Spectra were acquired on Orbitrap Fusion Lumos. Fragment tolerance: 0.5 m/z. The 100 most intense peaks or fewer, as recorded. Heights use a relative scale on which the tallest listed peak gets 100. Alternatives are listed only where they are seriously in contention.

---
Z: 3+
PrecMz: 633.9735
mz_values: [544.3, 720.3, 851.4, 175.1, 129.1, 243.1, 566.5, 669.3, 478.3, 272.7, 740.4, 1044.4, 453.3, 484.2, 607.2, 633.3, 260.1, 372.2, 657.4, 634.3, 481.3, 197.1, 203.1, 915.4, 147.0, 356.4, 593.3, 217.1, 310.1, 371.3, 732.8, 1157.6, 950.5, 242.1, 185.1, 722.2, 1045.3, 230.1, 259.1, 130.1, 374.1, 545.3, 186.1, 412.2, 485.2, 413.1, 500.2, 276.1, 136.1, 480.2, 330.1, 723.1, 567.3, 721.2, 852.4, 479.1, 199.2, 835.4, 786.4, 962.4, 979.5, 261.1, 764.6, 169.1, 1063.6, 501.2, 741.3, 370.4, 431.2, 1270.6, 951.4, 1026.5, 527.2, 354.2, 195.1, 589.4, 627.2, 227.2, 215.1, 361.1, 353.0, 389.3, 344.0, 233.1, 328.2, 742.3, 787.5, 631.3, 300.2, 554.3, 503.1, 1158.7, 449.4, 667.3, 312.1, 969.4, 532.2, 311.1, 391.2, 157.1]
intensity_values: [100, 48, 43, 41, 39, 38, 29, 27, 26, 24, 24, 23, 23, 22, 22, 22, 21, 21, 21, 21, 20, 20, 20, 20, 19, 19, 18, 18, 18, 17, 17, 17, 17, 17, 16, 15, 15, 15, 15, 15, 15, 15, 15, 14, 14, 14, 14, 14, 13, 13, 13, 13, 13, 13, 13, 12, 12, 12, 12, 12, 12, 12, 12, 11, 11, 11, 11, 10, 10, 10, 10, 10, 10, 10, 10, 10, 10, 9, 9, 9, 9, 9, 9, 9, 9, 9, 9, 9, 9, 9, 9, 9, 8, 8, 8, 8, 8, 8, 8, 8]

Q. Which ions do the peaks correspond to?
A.
147.0,y1 +K
260.1,y2 +I
391.2,y3 +M
478.3,y4 +S
607.2,y5 +E
720.3,y6 +L
851.4,y7 +M
979.5,y8 +Q
354.2,b4
453.3,b5 +V
227.2,b5^2
566.5,b6 +I
669.3,b7 +C
740.4,b8 +A
243.1,y2-17
412.2,b9-98^2
567.3,b6 M+1
721.2,y6 M+1
741.3,b8 M+1
852.4,y7 M+1

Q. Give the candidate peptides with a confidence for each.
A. {"AGKPVICAT(+79.97)QMLESMIK": 0.99}

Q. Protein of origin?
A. Pyruvate kinase PKM (Pkm, P11980), residues 320 to 336.

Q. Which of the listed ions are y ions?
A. y1, y2, y3, y4, y5, y6, y7 and y8.